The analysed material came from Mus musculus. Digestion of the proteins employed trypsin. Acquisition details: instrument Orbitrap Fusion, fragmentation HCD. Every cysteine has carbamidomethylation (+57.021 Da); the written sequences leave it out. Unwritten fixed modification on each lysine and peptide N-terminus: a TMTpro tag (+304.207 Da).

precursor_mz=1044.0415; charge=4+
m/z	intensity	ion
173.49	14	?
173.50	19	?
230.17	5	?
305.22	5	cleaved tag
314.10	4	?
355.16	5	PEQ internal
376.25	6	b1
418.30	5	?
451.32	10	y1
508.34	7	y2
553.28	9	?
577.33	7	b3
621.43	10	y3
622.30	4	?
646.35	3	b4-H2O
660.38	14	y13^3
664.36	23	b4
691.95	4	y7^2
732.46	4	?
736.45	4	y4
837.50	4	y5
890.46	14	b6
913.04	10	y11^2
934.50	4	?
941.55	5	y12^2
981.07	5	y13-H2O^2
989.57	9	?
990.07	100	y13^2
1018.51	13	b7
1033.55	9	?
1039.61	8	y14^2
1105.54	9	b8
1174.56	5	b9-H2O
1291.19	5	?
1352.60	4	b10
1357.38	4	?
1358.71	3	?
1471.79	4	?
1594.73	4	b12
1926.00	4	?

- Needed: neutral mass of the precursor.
  First m/z − 1.00728, then × 4: 4172.137 Da.

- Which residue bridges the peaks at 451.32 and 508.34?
  The two peaks differ by 57.02; this matches glycine (G), residue mass 57.02.

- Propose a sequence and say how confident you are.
  ASNSPEQSSCLEGLDSEVPGPTEDLKTDLGK - 99%